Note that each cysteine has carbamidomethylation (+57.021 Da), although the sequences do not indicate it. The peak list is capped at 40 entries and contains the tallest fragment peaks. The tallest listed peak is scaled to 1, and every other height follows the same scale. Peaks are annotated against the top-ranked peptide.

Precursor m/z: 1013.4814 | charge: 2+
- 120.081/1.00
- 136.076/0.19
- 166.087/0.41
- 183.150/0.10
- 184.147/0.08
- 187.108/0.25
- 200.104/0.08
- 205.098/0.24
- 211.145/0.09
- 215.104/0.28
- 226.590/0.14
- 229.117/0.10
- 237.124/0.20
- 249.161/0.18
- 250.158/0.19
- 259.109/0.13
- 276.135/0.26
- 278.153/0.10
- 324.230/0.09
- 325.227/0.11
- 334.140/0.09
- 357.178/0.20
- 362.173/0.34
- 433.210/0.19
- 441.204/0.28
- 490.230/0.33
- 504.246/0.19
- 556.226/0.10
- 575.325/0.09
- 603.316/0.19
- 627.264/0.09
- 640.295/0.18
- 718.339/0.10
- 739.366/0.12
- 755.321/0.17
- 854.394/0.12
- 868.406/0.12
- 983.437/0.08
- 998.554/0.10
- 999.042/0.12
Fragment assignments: 166.087 (y1); 237.124 (y2); 215.104 (b2); 362.173 (b3); 433.210 (b4); 490.230 (b5); 603.316 (b6); 718.339 (b7); 276.135 (y3-H2O); 187.108 (a2); 200.104 (internal-AQ); 205.098 (internal-FG); 229.117 (internal-ID); 334.140 (internal-EFG); 357.178 (internal-QVE); 504.246 (internal-QVEF); 640.295 (internal-PDLDAQ); 120.081 (F immonium)
Hits: {"DVFAGIDPDLDAQVEFGAF": "confident"}
Chemical formula: C93H132N20O31
Calculated monoisotopic mass: 2024.9367 Da
Explained intensity: 62%
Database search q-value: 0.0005
Protein: Photosystem II CP47 reaction center protein (psbB, P56777)
Protein positions: 477-495
Observed mass: 2024.948 Da
Specificity: one end was not made by the enzyme

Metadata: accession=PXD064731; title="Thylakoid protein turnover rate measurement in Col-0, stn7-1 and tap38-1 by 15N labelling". The biological source of the sample is Arabidopsis thaliana. Proteins were proteolysed with trypsin. MS2 spectra: HCD, acquired on Orbitrap Exploris 240.